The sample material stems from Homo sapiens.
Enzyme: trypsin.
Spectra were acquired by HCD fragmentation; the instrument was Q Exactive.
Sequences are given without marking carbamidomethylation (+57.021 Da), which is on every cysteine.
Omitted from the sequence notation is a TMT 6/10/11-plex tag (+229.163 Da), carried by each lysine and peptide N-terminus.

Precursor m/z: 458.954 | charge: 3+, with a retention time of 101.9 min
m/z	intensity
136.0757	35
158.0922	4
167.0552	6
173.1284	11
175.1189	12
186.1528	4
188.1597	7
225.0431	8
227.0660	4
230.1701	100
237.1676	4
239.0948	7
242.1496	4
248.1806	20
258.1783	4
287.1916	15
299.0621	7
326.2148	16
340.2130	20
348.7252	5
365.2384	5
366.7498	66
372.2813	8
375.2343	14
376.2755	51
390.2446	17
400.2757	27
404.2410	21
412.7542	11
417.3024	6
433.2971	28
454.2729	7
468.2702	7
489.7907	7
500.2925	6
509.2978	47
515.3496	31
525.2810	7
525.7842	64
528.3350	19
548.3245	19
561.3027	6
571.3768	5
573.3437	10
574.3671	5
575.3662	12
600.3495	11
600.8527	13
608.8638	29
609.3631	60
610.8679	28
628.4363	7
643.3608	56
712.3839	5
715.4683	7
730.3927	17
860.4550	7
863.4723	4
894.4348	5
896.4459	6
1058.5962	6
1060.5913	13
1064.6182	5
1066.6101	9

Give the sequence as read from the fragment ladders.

With m/z 458.954 and charge 3+, the precursor has a neutral mass of 1373.840 Da.

Here is the b series, read from the N-terminus and starting from a proton (1.007):
b1 287.1916: +286.1843 = G with the terminal +229.16
b2 400.2757: +113.0841 = L/I
b3 528.3350: +128.0593 = Q
b4 643.3608: +115.0258 = D
b5 730.3927: +87.0319 = S
Last b -> MH+ - H2O (whole peptide): 626.44 = residues not identified by this step

Sequence with mass gaps: GLQDS<gap 626.44>. Leu and Ile weigh the same, so both are written L.

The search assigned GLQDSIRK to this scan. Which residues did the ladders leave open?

- IRK(tmt): calculated 626.443, observed 626.44
Whole peptide: calculated 1373.840 Da, measured 1373.840.

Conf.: 0.99
Labelled peaks:
| m/z | ion |
|---|---|
| 376.28 | y(1) |
| 366.75 | y(4)++ |
| 287.19 | b(1) |
| 400.28 | b(2) |
| 528.34 | b(3) |
| 643.36 | b(4) |
| 730.39 | b(5) |
| 500.29 | b(7)++ |
| 515.35 | y(2)-NH3 |
| 258.18 | y(2)-NH3++ |
| 628.44 | y(3)-NH3 |
| 715.47 | y(4)-NH3 |
| 712.38 | b(5)-H2O |
| 372.28 | a(2) |
| 230.17 | cleaved tag |